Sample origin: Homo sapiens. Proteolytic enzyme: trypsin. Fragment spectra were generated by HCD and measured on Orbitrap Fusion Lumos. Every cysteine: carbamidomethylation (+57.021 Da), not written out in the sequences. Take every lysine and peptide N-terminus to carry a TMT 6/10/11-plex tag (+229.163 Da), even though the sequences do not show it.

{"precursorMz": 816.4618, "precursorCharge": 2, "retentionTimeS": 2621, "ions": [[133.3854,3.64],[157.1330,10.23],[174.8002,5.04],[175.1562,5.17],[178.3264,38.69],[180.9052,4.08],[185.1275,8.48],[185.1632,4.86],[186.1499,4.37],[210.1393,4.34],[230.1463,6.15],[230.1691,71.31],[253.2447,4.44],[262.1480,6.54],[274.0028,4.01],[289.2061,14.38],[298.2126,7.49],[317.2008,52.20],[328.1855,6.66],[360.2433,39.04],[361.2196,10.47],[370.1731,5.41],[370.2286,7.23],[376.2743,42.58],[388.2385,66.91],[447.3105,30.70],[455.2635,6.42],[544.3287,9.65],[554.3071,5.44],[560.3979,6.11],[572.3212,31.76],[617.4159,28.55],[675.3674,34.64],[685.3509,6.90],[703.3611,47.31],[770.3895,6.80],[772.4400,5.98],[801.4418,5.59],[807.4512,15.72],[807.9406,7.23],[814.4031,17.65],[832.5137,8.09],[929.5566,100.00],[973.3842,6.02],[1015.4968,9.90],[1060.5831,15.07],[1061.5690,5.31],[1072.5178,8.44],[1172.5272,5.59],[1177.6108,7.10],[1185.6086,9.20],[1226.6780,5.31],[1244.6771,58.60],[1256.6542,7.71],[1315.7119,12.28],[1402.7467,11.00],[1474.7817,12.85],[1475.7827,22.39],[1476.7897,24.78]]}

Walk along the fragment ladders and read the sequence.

Precursor at m/z 816.4618 and 2+, hence neutral mass 1630.909 Da.

Series: y; read from: C-terminus; start: water plus a proton (19.018):
y1 376.2743: +357.2565 = K(+229.16)
y2 447.3105: +71.0362 = A
y3 560.3979: +113.0874 = L/I
y4 617.4159: +57.0180 = G
y6 832.5137: +215.0978 = a mass that would fit N + T, or Q + S
y7 929.5566: +97.0429 = P
y8 1060.5831: +131.0265 = M
y10 1244.6771: +184.0940 = a mass that would fit P + S
y11 1315.7119: +71.0348 = A
Last y ion to MH+: 316.20 = S with the terminal +229.16

b series, reading in from the N-terminus, initial value a proton (1.007):
b1 317.2008: +316.1935 = S with the terminal +229.16
b2 388.2385: +71.0377 = A
b4 572.3212: +184.0827 = a mass that would fit P + S
b5 703.3611: +131.0399 = M
b(n) 1015.4968: +312.1357 = an unresolved gap
b(n) 1072.5178: +57.0210 = G
b(n) 1185.6086: +113.0908 = L/I
b(n) 1256.6542: +71.0456 = A
What remains between the final b ion and the whole peptide (MH+, less water)? 357.25 = K(+229.16)

So far the sequence reads SA[184.0827 Da]MP[215.0978 Da]GLAK, with masses in place of the unread parts. L is written for L/I.

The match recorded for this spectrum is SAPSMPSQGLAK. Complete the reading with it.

- PS: calculated 184.085, observed 184.0827
- SQ: calculated 215.091, observed 215.0978
The whole peptide comes to 1630.912 Da, against 1630.909 measured.

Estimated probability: 0.99
Peak labels: {"y_1": 376.2743, "y_2": 447.3105, "y_3": 560.3979, "y_4": 617.4159, "y_6": 832.5137, "y_7": 929.5566, "y_8": 1060.5831, "y_10": 1244.6771, "y_11": 1315.7119, "b_1": 317.2008, "b_2": 388.2385, "b_4": 572.3212, "b_5": 703.3611, "b_8": 1015.4968, "b_9": 1072.5178, "b_10": 1185.6086, "b_11": 1256.6542, "y_10-H2O": 1226.6780, "b_2-H2O": 370.2286, "b_4-H2O": 554.3071, "b_5-H2O": 685.3509, "a_1": 289.2061, "a_2": 360.2433, "a_4": 544.3287, "a_5": 675.3674, "parent-H2O++": 807.4512, "parent-NH3++": 807.9406, "internal LA-CO": 157.1330, "internal LA": 185.1275, "internal PSQG": 370.1731, "cleaved tag": 230.1691}